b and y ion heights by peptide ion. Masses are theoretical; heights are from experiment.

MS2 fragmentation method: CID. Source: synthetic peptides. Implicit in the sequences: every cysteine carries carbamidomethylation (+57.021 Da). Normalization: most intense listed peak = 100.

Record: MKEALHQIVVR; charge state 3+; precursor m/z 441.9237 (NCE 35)
175.119 : 5 y1+
187.132 : 1 y3++
195.096 : 1 b3++
260.143 : 12 b2+
274.187 : 8 y2+
287.157 : 1 b5++
307.703 : 3 y5++
355.686 : 14 b6++
373.256 : 16 y3+
376.232 : 21 y6++
389.185 : 9 b3+
419.716 : 12 b7++
432.774 : 8 y7++
460.222 : 3 b4+
468.293 : 27 y8++
476.258 : 8 b8++
486.340 : 25 y4+
525.792 : 8 b9++
532.814 : 100 y9++
573.307 : 3 b5+
575.326 : 7 b10++
596.862 : 84 y10++
614.398 : 23 y5+
710.365 : 9 b6+
751.457 : 4 y6+
838.424 : 1 b7+
864.541 : 1 y7+
935.578 : 1 y8+
951.508 : 1 b8+
1050.576 : 1 b9+
1064.621 : 1 y9+

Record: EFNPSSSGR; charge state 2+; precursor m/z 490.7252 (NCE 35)
175.119 : 2 y1+
232.140 : 10 y2+
247.122 : 1 y5++
277.118 : 8 b2+
295.648 : 26 y6++
319.172 : 26 y3+
352.670 : 21 y7++
391.161 : 12 b3+
406.204 : 20 y4+
426.204 : 1 y8++
493.237 : 1 y5+
575.246 : 1 b5+
590.289 : 100 y6+
662.278 : 2 b6+
704.332 : 22 y7+
749.310 : 1 b7+
806.332 : 1 b8+
851.401 : 1 y8+

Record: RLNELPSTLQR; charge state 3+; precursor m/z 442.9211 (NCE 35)
175.119 : 11 y1+
208.634 : 1 y3++
257.143 : 3 b4++
259.158 : 1 y4++
270.192 : 2 b2+
302.674 : 1 y5++
303.178 : 7 y2+
313.685 : 46 b5++
351.201 : 100 y6++
362.211 : 5 b6++
384.235 : 5 b3+
405.727 : 5 b7++
407.743 : 9 y7++
416.262 : 18 y3+
456.251 : 4 b8++
472.264 : 2 y8++
513.278 : 60 b4+
517.309 : 4 y4+
529.285 : 5 y9++
576.822 : 5 b10++
604.341 : 6 y5+
626.362 : 54 b5+
701.394 : 42 y6+
810.447 : 1 b7+
814.478 : 1 y7+
911.495 : 1 b8+
1057.564 : 1 y9+